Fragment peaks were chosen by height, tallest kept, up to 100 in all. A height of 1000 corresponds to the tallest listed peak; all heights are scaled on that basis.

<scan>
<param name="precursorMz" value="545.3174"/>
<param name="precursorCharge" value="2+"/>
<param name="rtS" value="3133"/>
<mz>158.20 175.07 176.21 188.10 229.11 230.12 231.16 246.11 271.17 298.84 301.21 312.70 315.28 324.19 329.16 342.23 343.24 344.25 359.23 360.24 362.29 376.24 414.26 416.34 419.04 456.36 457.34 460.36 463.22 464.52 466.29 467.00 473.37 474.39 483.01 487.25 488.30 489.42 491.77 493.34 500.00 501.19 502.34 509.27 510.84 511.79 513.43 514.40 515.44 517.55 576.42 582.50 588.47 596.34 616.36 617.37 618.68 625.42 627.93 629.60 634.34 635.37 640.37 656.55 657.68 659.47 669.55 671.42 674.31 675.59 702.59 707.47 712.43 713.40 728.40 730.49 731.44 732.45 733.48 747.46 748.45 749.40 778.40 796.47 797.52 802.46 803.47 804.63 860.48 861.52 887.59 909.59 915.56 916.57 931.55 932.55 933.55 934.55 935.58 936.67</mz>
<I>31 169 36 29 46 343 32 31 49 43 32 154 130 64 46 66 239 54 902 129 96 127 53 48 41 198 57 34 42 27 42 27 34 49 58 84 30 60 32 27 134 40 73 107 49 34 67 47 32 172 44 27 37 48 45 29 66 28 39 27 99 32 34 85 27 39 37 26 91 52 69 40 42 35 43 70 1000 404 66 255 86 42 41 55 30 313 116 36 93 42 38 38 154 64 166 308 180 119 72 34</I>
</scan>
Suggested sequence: [+229.1629]-IIC[+57.0215]DALR (99%)
PTMs: a TMT 6/10/11-plex tag on the N-terminus and carbamidomethylation on C3
Calculated monoisotopic mass: 1088.6215 Da
Precursor mass error: -1.2 ppm
Peaks accounted for: 175.07 is y1, 359.23 is y3, 474.39 is y4, 634.34 is y5, 747.46 is y6, 343.24 is b1, 456.36 is b2, 731.44 is b4, 802.46 is b5, 915.56 is b6, 271.17 is y2-NH3, 342.23 is y3-NH3, 315.28 is a1, 588.47 is a3, 360.24 is y3 iso1, 635.37 is y5 iso1, 732.45 is b4 iso1, 748.45 is y6 iso1, 803.47 is b5 iso1, 916.57 is b6 iso1

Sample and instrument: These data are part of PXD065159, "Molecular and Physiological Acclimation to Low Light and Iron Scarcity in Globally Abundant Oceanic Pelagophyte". Source organism: Pelagomonas calceolata. The study examines how the marine pelagophyte Pelagomonas calceolata acclimates to combined iron and light limitation. Cultures grown at high or low light and iron replete, deplete, or iron-resupplied were sampled at day and night for TMT-labelled proteomics, pooled into five TMT 10-plex sets with internal reference channels and fractionated by high-pH chromatography. Sample details: strain: CCMP1756; material: cells; medium: Aquil synthetic seawater; mixed conditions: iron replete, deplete and resupply at high and low light, day and night, plus pooled reference; fraction: 3. Cleaved with trypsin. Setup: LTQ Orbitrap Velos, CID. Low-resolution MS/MS; allow 0.5 m/z on fragment masses.